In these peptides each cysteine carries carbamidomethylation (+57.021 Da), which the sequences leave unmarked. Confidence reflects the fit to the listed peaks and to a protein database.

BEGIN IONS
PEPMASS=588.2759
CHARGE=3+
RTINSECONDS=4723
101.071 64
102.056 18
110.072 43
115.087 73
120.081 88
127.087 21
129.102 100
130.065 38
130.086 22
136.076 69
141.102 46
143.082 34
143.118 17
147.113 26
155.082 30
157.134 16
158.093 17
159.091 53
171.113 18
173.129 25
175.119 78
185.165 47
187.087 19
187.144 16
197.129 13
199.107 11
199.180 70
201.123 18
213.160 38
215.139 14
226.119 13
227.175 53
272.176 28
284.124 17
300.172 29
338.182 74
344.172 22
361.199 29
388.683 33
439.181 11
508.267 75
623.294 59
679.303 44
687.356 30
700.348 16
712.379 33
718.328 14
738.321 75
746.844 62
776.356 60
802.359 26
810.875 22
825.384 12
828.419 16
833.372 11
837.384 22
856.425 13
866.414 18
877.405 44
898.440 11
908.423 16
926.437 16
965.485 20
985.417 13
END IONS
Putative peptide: AAQGPRDETVDDFWR
Confidence: 0.99
Close rivals: none in contention
Monoisotopic mass: 1761.8071 Da; Precursor mass error: -0.7 ppm; Intensity explained: 41%; Bonds covered: 10 of 14; Taxon: Homo sapiens; Observed mass: 1761.806 Da
Annotation: 101.071 immonium Q; 102.056 immonium E; 115.087 a2; 120.081 immonium F; 143.082 b2; 158.093 y1-NH3; 159.091 immonium W; 175.119 y1; 344.172 y2-NH3; 361.199 y2; 508.267 y3; 623.294 y4; 718.328 y11²⁺; 738.321 y5; 746.844 y12²⁺; 802.359 y13-NH3²⁺; 810.875 y13²⁺; 825.384 b8; 837.384 y6; 898.440 a9; 908.423 b9-H2O; 926.437 b9

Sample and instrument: This one is from Homo sapiens. Sample conditions: material: peripheral blood mononuclear cells; treatment: inflammatory stimulation plus dexamethasone; extract: cytoplasmic proteins. Tandem mass spectra were obtained by HCD.